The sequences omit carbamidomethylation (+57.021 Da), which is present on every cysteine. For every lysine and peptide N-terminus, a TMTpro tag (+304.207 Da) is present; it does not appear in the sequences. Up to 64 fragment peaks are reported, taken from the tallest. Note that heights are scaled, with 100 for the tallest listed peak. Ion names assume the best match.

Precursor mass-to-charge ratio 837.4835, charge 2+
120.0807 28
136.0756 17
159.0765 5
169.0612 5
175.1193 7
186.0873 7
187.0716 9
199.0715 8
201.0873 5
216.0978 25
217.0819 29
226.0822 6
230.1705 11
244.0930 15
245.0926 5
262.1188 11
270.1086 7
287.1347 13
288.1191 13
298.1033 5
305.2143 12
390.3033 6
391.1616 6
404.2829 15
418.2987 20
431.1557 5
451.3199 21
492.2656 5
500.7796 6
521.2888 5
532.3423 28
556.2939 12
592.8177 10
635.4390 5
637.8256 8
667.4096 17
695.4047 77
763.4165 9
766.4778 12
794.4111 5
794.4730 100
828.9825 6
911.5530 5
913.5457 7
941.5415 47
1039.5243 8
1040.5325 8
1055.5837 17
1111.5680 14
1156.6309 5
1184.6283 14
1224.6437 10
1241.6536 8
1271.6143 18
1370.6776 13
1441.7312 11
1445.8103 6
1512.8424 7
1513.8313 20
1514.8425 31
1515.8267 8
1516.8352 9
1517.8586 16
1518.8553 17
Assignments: Imm-F (120.08), y(1) (451.32), cleaved tag (305.21), b(4) (763.42), b(6) M+1 (1040.53), b(6) (1039.52), y(5) (911.55), y(3) (635.44), b(2) (521.29)
Suggested sequence: SELEFEALK
Match probability: 0.90
Competing matches: none found
Chemical formula: C64[13C]14H126N12[15N]4O23
Monoisotopic mass: 1672.9533 Da
Error: -0.5 ppm
Explained intensity: 11%
Bonds covered: 4 of 8
Source protein: WD repeat-containing protein 44 (Wdr44, Q6NVE8)
Location: 264-272
Species: Mus musculus
Stretches of unproven order: S1-E2, L3-E4, F5-E6, A7-L8

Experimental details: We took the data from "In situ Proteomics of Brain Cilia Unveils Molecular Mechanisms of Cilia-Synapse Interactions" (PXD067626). Origin (species): Mus musculus. Sample conditions: extract: streptavidin-enriched biotinylated proteins; fraction: fraction 5. Enzyme: trypsin. Which fragmentation method? HCD.